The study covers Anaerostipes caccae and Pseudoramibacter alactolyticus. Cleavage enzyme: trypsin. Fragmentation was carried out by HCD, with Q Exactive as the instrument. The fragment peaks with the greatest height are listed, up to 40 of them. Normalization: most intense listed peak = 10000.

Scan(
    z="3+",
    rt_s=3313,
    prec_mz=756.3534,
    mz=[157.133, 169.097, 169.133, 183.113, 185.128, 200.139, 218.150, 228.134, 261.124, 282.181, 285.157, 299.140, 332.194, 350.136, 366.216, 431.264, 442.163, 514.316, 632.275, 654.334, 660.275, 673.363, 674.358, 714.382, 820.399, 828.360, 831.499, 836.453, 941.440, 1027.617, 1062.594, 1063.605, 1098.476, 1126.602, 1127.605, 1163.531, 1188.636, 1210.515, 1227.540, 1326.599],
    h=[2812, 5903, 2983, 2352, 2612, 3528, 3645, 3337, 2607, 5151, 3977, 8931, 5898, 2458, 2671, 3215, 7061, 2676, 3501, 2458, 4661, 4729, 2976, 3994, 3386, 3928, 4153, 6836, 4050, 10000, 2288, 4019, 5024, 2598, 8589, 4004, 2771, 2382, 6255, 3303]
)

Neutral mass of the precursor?
It comes to 2266.038 Da, via (m/z − 1.00728) × 3.

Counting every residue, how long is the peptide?
19 residues long.

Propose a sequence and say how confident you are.
YYDAFPAIVEDYM[+15.9949]NQVNAK (99%)

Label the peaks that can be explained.
a2 299.140 | b3 442.163 | y10 1227.540 | y3 332.194 | internal PAI 282.181 | y9 1098.476 | y6 673.363 | b5 660.275 | b8 941.440 | y10-CH4SO 1163.531 | internal VNA 285.157 | b7 828.360 | y2 218.150 | y2-H2O 200.139 | a5 632.275 | y7 820.399 | y11 1326.599 | y4 431.264 | internal YDA 350.136 | y10-NH3 1210.515

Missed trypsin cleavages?
None.

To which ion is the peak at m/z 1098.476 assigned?
The peak at m/z 1098.476 belongs to y9, i.e. the last 9 residues (DYMNQVNAK), charge 1+.